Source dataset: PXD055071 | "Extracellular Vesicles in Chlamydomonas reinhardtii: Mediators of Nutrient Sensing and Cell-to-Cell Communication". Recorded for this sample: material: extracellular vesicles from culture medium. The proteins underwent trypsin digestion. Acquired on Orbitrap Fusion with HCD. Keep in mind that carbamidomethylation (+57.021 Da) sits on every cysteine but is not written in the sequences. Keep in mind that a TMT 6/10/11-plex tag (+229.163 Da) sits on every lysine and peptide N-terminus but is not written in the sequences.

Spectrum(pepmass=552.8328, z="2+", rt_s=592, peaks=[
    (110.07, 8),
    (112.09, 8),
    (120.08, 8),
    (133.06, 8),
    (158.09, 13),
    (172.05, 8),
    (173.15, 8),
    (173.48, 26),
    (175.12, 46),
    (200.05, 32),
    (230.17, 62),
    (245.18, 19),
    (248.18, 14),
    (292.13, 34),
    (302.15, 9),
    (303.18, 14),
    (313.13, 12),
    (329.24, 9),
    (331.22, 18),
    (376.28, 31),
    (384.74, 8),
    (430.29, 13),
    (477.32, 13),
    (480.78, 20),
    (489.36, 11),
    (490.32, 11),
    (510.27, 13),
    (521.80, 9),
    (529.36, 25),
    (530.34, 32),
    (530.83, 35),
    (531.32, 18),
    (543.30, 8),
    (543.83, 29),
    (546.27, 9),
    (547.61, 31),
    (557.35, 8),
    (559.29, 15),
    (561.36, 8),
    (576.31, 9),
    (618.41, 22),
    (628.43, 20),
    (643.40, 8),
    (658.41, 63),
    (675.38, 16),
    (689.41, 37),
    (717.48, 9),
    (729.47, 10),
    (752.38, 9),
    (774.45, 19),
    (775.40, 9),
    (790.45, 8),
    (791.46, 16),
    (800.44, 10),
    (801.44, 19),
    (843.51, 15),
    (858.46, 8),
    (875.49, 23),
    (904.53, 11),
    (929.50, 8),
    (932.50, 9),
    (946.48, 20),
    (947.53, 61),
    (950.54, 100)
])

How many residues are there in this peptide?
Residue count: 9.

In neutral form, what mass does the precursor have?
The m/z less the proton mass (1.00728), all multiplied by 2, is 1103.651 Da.

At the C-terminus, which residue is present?
Residue: arginine (R).

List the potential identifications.
1. TVVVTGGSR, 99%

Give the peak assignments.
y1: 175.12
y6: 576.31
y7: 675.38
y8: 774.45
b1: 331.22
b2: 430.29
b3: 529.36
b4: 628.43
b5: 729.47
b7: 843.51
y1-NH3: 158.09
y3-NH3: 302.15
parent-H2O++: 543.83
immonium R-NH3: 112.09
cleaved tag: 230.17

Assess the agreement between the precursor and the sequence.
A theoretical m/z of 552.8324 puts the error at +0.8 ppm.

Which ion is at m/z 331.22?
You are looking at b1 at m/z 331.22, which corresponds to the first residue (T), charge 1+.